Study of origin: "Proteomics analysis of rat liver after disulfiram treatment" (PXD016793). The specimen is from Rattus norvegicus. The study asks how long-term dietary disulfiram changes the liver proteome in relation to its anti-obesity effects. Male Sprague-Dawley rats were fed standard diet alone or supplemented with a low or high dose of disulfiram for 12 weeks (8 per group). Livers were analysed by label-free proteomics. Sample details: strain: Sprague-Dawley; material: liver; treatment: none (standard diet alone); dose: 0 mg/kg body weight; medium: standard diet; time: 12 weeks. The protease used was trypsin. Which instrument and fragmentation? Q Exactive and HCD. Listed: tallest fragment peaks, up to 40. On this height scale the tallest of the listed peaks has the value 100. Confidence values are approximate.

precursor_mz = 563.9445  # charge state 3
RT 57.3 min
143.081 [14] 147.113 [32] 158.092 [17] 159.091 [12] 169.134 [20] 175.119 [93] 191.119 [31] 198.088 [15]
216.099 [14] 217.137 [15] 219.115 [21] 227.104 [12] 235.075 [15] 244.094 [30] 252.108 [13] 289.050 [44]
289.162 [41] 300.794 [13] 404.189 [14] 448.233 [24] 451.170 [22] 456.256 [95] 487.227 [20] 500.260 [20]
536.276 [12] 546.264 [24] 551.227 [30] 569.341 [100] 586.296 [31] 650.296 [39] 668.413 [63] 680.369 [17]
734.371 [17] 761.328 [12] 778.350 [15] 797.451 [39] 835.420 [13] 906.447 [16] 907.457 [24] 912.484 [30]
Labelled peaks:
| m/z | ion |
|---|---|
| 175.119 | y1+ +R |
| 289.162 | y2+ +N |
| 404.189 | y3+ +D |
| 551.227 | y4+ +M(+15.99) |
| 650.296 | y5+ +V |
| 778.350 | y6+ +Q |
| 456.256 | b4+ |
| 569.341 | b5+ +I |
| 668.413 | b6+ +V |
| 797.451 | b7+ +E |
| 912.484 | b8+ +N(+0.98) |
| 158.092 | y1-NH3+ |
| 487.227 | y4-CH4SO+ |
| 586.296 | y5-CH4SO+ |
| 761.328 | y6-NH3+ |
| 448.233 | b8-NH3++ |
| 216.099 | int(N(+0.98)Q-CO) |
| 244.094 | int(N(+0.98)Q) |
Assignment: IRADIVEN(+0.98)QVM(+15.99)DNR (confidence 98%)
Modifications: deamidation on N8 and oxidation on M11 | Chemical formula: C68H116N22O26S | Error: -2.1 ppm | Share of listed intensity explained: 63% | Bond coverage: 10 of 13 | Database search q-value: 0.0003